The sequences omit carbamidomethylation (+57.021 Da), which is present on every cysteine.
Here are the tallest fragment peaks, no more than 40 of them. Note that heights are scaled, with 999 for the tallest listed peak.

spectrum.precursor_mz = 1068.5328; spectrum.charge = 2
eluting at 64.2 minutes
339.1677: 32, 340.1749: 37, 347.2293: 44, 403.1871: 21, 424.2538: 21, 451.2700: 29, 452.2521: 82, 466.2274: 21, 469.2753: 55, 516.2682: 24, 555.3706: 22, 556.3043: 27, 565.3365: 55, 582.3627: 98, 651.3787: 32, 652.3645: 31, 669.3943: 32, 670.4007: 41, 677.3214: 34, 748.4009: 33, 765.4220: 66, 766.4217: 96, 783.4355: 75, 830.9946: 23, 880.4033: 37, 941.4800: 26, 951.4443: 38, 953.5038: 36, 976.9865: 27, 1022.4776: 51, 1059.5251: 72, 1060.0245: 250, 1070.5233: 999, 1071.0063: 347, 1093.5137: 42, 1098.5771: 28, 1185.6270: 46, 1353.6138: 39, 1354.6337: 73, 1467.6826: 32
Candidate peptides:
1. QQVLLSNPYAAACNQMLSK	very high
Mods: only the fixed ones; Chemical formula: C91H150N26O29S2; Calculated monoisotopic mass: 2135.0503 Da; Precursor error: +0.3 ppm; Share of listed intensity explained: 39%; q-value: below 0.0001; Neutral mass: 2135.051 Da
Marked peaks: 347.2293 (y3+) | 880.4033 (y7+) | 951.4443 (y8+) | 1022.4776 (y9+) | 1093.5137 (y10+) | 677.3214 (y12++) | 1467.6826 (y13+) | 469.2753 (b4+) | 582.3627 (b5+) | 669.3943 (b6+) | 783.4355 (b7+) | 1185.6270 (b11+) | 339.1677 (b3-NH3+) | 451.2700 (b4-H2O+) | 452.2521 (b4-NH3+) | 565.3365 (b5-NH3+) | 651.3787 (b6-H2O+) | 652.3645 (b6-NH3+) | 765.4220 (b7-H2O+) | 1059.5251 (precursor-H2O++) | 1060.0245 (precursor-NH3++)

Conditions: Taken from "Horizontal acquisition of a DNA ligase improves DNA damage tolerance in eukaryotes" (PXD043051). Organism(s): Adineta vaga. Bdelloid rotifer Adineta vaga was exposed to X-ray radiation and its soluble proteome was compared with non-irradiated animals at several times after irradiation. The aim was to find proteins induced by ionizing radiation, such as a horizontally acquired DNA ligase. Sample conditions: material: whole animal soluble protein extract. The protease here was trypsin. Tandem mass spectra were obtained on timsTOF Pro.